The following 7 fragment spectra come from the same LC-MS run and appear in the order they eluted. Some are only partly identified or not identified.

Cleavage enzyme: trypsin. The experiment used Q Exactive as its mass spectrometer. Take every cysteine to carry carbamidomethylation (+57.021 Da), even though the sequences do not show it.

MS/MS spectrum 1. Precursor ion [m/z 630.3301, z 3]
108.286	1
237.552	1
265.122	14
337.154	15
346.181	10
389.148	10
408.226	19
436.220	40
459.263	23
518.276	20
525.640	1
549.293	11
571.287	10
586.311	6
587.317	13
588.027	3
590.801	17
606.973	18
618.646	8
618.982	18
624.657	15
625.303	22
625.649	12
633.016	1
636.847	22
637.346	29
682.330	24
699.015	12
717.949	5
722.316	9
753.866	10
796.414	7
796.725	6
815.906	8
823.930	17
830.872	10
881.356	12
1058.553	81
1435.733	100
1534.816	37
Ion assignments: y9 1058.553 | y10^2+ 586.311 | y11^2+ 636.847 | y12 1435.733 | y13 1534.816 | y15^3+ 587.317 | b3-H2O 337.154 | b4-H2O 436.220 | parent-NH3^3+ 624.657 | y11^2+ isotope 637.346
Match: EPQVYTLP(+15.99)PSRDELTK
Estimated confidence: 15%
Next best: EPQVYTLPP(+15.99)SRDELTK (15%)

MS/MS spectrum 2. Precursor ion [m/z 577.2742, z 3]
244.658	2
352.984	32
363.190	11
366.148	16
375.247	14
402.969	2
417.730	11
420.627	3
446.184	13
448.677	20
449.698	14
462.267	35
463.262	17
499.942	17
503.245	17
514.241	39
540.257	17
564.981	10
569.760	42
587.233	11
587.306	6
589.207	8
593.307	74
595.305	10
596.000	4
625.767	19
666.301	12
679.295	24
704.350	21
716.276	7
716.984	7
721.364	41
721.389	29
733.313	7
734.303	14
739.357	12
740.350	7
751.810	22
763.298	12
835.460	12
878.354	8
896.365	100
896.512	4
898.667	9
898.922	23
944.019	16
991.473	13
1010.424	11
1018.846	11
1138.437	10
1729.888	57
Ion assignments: y4 462.267 | y5 593.307 | y6 721.364 | y7^2+ 417.730 | b4 446.184 | b7 733.313 | b8 896.365 | b8^2+ 448.677 | y6-NH3 704.350 | b7-NH3 716.276 | b8-H2O 878.354 | b11-H2O^2+ 625.767
Match: DDSKN(+0.98)TAYLQMN(+0.98)SLK
Estimated confidence: 70%

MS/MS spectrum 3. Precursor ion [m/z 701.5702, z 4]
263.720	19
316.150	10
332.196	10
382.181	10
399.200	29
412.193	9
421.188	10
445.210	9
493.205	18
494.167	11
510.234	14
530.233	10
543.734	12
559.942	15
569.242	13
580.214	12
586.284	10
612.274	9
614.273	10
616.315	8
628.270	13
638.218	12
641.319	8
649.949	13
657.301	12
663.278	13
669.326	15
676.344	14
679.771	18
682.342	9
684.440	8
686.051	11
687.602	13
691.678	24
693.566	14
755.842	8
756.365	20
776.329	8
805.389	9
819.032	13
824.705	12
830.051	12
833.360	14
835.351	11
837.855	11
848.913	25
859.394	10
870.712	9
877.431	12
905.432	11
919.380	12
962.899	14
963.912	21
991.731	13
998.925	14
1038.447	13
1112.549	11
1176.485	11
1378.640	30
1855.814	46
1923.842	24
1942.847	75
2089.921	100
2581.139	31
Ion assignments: none made
Match: unknown

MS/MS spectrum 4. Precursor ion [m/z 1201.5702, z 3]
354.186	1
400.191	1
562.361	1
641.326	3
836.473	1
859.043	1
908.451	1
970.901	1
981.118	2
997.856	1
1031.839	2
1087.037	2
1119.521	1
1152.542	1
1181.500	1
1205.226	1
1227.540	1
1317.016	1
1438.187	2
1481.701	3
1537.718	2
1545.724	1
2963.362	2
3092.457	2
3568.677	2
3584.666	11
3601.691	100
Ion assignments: y8 836.473 | y27^2+ 1438.187 | y28^2+ 1481.701 | y29^2+ 1545.724 | b4 400.191 | b6 641.326 | y17-NH3^2+ 908.451 | y20-H2O^2+ 1087.037
Match: VDNALQSGN(-17.03)SQESVTEQDSKDSTYSLSSTLTLSK
Estimated confidence: 15%
Next best: VDNALQSGNSQESVTEQ(-17.03)DSKDSTYSLSSTLTLSK (5%); VDNALQSGNSQ(-17.03)ESVTEQDSKDSTYSLSSTLTLSK (5%)

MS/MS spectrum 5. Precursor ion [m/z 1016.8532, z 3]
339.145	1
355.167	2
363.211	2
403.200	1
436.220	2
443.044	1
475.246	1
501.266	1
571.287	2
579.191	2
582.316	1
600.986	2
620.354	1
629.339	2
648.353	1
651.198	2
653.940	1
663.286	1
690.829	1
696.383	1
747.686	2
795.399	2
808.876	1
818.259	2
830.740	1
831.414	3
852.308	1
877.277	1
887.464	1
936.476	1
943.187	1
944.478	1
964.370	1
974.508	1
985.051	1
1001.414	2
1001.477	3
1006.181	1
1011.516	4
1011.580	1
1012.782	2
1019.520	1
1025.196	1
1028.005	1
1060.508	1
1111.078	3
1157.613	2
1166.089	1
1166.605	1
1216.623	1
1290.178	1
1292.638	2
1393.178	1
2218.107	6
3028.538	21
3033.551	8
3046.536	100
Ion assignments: y5 620.354 | y12^2+ 696.383 | y19 2218.107 | y20^2+ 1166.089 | y21^2+ 1216.623 | b3 355.167 | b7 831.414 | b17^2+ 1001.477 | y20-NH3^2+ 1157.613 | b4-H2O 436.220 | b12-NH3^2+ 690.829 | b24-H2O^2+ 1393.178
Match: EPQVYTLPPSREEMTKN(+0.98)QVSLTCLVK
Estimated confidence: 85%
Calculated mass: 3047.5308 Da
Order not fixed by the main ion series: E1-Q3, V4-Y5, P8-M14, T15-N17, Q18-L21, T22-K26

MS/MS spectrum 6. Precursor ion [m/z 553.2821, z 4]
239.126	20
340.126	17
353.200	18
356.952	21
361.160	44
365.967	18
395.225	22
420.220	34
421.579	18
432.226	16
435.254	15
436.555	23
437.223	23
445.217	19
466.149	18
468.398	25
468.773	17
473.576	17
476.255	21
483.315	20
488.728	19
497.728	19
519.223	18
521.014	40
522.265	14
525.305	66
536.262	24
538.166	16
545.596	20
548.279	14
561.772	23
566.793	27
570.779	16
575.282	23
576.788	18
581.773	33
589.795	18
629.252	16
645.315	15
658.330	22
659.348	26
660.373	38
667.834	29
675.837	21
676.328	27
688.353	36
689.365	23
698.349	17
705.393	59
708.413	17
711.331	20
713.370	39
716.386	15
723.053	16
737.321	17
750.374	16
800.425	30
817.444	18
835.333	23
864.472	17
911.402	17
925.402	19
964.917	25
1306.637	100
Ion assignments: none made
Match: unassigned

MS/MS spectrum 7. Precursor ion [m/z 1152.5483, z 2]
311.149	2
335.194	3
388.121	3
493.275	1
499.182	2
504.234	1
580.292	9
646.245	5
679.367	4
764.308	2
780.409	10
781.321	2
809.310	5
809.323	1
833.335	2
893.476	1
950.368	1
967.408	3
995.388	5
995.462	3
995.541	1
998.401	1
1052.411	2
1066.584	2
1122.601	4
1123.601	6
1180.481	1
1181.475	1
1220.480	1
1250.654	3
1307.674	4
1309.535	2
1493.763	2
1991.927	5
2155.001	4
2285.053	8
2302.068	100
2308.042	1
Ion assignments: y3 335.194 | y9 1123.601 | b10 1180.481 | b11 1309.535 | b10 isotope 1181.475
Match: RQNGTEDESYEYRPRSSTK picked at isotope +1
Estimated confidence: 60%